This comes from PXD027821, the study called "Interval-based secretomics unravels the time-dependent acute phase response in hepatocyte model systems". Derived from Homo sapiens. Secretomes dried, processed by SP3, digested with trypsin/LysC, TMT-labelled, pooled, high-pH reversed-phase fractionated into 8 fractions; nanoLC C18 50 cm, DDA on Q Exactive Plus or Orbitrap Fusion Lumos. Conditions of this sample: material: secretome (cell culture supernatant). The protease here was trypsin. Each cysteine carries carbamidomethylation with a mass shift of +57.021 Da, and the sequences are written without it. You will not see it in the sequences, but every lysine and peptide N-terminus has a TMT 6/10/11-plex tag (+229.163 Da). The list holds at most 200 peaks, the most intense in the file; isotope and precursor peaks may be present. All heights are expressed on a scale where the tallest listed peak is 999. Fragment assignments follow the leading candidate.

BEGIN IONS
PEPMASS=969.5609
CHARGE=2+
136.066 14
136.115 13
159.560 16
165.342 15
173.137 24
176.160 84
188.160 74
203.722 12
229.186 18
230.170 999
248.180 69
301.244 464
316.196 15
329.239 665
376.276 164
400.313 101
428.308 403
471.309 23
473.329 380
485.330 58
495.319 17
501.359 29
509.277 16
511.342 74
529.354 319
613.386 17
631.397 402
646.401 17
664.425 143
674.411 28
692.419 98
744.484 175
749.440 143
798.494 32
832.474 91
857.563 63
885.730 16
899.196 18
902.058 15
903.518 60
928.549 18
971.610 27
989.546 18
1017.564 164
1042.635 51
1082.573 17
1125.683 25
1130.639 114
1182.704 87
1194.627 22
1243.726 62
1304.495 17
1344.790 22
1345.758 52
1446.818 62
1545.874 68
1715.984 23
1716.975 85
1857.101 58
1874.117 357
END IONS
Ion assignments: y_1 376.276, y_2 473.329, y_4 631.397, y_5 744.484, y_6 857.563, y_7 971.610, y_8 1042.635, b_1 329.239, b_2 428.308, b_3 529.354, b_4 692.419, b_5 749.440, b_9 1194.627, y_4-H2O 613.386, y_9-CH4SO 1125.683, y_10-CH4SO 1182.704, y_12-CH4SO 1446.818, y_13-CH4SO 1545.874, b_3-H2O 511.342, b_4-H2O 674.411, b_6-CH4SO 832.474, b_7-CH4SO 903.518, b_9-CH4SO 1130.639, b_10-CH4SO 1243.726, a_1 301.244, a_2 400.313, a_3 501.359, a_4 664.425, whole tag 230.170
Suggested sequence: VVTYGM[Oxidation]ANLLTGPK [99%]
Molecular formula: C82[13C]8H150N18[15N]2O24S
Mass error: +0.6 ppm
Bond coverage: 12 of 13
Protein: Synaptic vesicle membrane protein VAT-1 homolog (VAT1, Q99536)
Organism: Homo sapiens